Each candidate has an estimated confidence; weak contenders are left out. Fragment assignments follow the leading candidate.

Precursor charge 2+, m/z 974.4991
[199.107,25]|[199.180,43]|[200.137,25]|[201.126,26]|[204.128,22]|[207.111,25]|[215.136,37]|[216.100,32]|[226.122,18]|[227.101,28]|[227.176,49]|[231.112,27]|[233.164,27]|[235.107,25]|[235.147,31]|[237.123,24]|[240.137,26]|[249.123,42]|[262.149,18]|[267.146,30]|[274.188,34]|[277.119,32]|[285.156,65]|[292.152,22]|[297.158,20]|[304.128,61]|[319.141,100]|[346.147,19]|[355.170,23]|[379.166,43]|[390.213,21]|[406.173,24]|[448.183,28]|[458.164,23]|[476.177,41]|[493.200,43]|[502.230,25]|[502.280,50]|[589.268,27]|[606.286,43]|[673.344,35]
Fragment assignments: {"274.188": "y2", "285.156": "internal GNL", "304.128": "b3-H2O", "319.141": "internal FGN", "379.166": "b4", "406.173": "internal SFGN", "476.177": "b5-NH3", "493.200": "b5", "502.280": "y4", "589.268": "b6-NH3", "606.286": "b6", "673.344": "y6"}
Top hit: SSFGNLSSPTAILGNPMVR
Match probability: 60%
Also possible: anything else (confidence 40%)
Measured neutral mass: 1946.984 Da

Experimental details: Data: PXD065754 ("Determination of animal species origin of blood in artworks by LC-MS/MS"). Experimental condition: extract: tryptic peptide digest. Peptides were produced with trypsin as the protease. Which instrument? timsTOF HT.